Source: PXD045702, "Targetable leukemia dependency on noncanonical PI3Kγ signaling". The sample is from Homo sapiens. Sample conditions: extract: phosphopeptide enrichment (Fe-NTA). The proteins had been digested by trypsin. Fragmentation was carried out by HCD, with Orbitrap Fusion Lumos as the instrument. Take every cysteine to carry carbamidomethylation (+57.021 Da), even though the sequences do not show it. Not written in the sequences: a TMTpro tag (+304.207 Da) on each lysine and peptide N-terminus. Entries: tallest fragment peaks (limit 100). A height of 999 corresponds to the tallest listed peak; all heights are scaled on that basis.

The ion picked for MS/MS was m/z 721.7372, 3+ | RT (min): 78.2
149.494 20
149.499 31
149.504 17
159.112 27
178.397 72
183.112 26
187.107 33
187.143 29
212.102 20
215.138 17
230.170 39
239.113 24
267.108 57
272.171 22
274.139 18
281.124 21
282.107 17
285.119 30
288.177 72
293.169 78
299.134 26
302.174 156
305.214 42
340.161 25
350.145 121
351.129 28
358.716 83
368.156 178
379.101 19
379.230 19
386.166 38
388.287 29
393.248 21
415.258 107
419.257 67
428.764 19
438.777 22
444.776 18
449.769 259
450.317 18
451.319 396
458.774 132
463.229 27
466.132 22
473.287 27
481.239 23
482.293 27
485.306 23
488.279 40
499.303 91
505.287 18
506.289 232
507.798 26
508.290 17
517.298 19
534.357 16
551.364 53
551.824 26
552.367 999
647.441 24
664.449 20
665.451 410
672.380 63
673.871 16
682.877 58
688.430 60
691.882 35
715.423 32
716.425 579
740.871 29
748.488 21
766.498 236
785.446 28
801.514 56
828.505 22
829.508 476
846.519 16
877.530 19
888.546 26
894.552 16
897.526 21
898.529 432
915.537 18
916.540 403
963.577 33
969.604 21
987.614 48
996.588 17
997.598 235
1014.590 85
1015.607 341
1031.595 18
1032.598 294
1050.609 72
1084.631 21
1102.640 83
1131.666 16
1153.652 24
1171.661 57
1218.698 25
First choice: NSPLLSVSS[+79.9663]QTITK
Reliability: secure, 99%
PTMs: phosphorylation on S9 | Molecular formula: C79[13C]14H162N19[15N]4O32P | Monoisotopic mass: 2162.1845 Da | Precursor error: +2.4 ppm | Intensity explained: 65% | Bonds covered: 12 of 13 | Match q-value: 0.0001 | Protein: RING finger protein 214 (RNF214, Q8ND24) | Measured neutral mass: 2162.190 Da
Peak labels:
159.112: SV-28 internal
187.107: SV internal
187.143: TI-28 internal
215.138: TI internal
274.139: SVS internal
305.214: intact tag
419.257: b1
438.777: y5-18^2
451.319: y1
482.293: y6-98^2
488.279: b2-18
506.289: b2
534.357: y2-18
552.367: y2
647.441: y3-18
665.451: y3
688.430: a4
716.425: b4
748.488: y4-18
766.498: y4
801.514: a5
829.508: b5
877.530: y5-17
888.546: a6
894.552: y5
898.529: b6-18
916.540: b6
963.577: y6-98
987.614: a7
997.598: b7-18
1015.607: b7
1050.609: y7-98
1084.631: b8-18
1102.640: b8
1171.661: b9-98